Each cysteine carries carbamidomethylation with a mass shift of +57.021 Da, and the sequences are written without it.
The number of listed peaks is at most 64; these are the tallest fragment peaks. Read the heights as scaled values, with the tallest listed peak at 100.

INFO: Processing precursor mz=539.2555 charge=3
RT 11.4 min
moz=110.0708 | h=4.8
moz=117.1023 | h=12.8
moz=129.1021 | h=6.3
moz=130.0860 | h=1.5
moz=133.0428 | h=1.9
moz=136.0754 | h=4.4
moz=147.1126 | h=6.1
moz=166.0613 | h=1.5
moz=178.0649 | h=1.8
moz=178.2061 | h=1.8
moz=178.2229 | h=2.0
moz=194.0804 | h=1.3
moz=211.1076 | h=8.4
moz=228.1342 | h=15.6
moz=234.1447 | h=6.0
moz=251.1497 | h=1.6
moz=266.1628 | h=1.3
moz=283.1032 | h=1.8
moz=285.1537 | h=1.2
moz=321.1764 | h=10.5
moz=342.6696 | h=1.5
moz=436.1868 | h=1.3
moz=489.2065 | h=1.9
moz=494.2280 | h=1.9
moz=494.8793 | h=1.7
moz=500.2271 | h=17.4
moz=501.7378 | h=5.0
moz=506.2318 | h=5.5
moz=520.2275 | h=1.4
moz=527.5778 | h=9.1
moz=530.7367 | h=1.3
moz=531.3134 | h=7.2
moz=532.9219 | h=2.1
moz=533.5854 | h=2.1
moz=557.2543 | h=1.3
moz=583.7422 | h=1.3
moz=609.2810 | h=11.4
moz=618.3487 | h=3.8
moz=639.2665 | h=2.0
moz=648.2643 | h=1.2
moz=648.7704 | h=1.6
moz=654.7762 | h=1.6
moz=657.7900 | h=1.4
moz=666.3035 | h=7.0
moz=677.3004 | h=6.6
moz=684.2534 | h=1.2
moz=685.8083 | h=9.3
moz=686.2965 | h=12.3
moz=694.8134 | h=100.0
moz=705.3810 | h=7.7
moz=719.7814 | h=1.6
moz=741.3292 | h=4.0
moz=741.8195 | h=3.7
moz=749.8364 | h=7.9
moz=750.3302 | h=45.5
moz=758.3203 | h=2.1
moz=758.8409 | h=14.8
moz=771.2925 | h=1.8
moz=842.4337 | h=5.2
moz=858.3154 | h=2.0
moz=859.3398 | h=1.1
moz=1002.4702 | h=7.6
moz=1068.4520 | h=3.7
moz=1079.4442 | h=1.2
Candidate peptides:
* QGVNSQCHSSPISSK (70%)
* QVGNSQCHSSPISSK (30%)
These differ by one swap of neighbours.
Neutral mass: 1614.745 Da
Ions assigned for the leading candidate: 147.1126 is y1, 234.1447 is y2, 321.1764 is y3, 531.3134 is y5, 266.1628 is y5++, 618.3487 is y6, 705.3810 is y7, 842.4337 is y8, 1002.4702 is y9, 501.7378 is y9++, 609.2810 is y11++, 666.3035 is y12++, 285.1537 is b3, 129.1021 is y1-H2O, 130.0860 is y1-NH3, 557.2543 is y10-NH3++, 657.7900 is y12-NH3++, 533.5854 is parent-NH3+++, 110.0708 is imm H, 133.0428 is imm C(cam)

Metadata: The sample: run type: standard; material: synthetic tryptic peptide pool. Mass spectrometer: Orbitrap Fusion ETD. Fragmentation method: HCD. The peptides are synthetic standards.